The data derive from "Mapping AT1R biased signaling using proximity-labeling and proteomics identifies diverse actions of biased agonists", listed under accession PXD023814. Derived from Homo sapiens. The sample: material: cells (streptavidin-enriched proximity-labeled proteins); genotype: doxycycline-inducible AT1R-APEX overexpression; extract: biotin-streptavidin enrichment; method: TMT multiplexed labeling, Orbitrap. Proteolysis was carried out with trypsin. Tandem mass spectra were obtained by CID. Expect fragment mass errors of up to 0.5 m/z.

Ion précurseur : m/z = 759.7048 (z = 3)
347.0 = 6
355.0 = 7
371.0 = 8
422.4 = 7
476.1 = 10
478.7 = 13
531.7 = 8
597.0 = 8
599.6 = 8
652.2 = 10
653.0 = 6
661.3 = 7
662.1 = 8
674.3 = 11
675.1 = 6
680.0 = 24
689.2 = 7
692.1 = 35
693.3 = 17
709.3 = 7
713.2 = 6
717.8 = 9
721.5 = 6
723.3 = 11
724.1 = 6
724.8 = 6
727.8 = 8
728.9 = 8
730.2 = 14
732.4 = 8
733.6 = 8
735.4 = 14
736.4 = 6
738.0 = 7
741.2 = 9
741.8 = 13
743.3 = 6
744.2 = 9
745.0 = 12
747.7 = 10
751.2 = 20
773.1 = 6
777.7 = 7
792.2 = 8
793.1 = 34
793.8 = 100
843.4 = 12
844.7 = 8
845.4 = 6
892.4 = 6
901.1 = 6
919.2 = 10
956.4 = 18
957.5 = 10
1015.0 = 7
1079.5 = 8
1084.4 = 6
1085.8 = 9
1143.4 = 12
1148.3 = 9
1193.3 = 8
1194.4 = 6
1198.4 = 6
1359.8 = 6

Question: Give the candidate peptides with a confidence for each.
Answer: {"(tmt)-ALSNDLLQNC(cam)QVSEEDGR": "near certain, 99%"}

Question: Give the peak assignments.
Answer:
347.0,y_3
476.1,y_4
599.6,b_9^2
652.2,y_11-H2O^2
661.3,y_11^2
674.3,y_6-H2O
680.0,b_10^2
692.1,y_6
713.2,b_5-NH3
717.8,y_12^2
730.2,b_5
744.2,b_11^2
793.8,b_12^2
843.4,b_6
892.4,b_14-H2O^2
919.2,y_8
956.4,b_7
957.5,b_7 13C
1079.5,y_9
1084.4,b_8
1193.3,y_10
1194.4,y_10 13C
1198.4,b_9

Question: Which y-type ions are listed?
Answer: y3, y4, y6, y8, y9, y10, y11 and y12.

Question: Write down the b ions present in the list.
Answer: b5, b6, b7, b8, b9, b10, b11 and b12.

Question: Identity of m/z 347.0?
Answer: The peak at m/z 347.0 belongs to y_3, i.e. the last 3 residues (DGR), charge 1+.

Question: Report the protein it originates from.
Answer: Pericentriolar material 1 protein (PCM1, Q15154), residues 178 to 195.